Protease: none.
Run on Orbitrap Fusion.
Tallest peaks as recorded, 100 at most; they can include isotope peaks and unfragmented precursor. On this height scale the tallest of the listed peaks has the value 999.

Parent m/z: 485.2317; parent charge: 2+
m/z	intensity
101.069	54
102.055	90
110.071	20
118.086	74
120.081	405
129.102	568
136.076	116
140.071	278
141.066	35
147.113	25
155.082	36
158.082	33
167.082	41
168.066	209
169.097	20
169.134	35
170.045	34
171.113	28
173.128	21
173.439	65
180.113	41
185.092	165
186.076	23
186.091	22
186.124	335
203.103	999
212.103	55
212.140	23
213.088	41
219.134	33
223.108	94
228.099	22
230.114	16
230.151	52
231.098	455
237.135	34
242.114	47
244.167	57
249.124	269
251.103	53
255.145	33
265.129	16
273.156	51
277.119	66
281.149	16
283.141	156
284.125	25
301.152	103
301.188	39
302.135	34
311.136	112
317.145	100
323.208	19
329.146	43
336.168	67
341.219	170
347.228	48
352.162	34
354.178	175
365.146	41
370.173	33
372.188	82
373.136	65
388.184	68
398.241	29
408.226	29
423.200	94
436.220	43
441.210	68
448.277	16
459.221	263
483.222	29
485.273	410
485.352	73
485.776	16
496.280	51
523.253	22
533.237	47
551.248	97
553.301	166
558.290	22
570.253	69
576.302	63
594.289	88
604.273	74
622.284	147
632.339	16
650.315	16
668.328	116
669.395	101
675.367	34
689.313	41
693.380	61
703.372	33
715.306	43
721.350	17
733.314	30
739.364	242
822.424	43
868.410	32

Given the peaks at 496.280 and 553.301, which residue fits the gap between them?
The residue matching the gap of 57.021 is glycine (G), residue mass 57.021.

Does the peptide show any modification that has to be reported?
None.

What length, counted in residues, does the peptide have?
It has 9 residues.

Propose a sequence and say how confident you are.
TEADGKSYV (near certain, 99%)

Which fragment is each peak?
ion	m/z
Imm-E	102.055
y(1)	118.086
Imm-Y	136.076
a(2)	203.103
b(2)-H2O	213.088
b(2)	231.098
int(GKS-H2O)	255.145
int(GKS)	273.156
y(2)	281.149
b(3)-H2O	284.125
int(DGK)	301.152
b(3)	302.135
int(ADGK)	372.188
int(EADG)	373.136
int(DGKS)	388.184
int(GKSY)	436.220
y(4)	496.280
y(5)	553.301
y(6)-H2O	650.315
y(6)	668.328
b(7)	689.313
y(7)-H2O	721.350
y(7)	739.364
y(8)	868.410

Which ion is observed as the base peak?
m/z 203.103, ion a(2), the first 2 residues (TE), charge 1+, minus CO.

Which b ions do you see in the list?
b2, b3 and b7.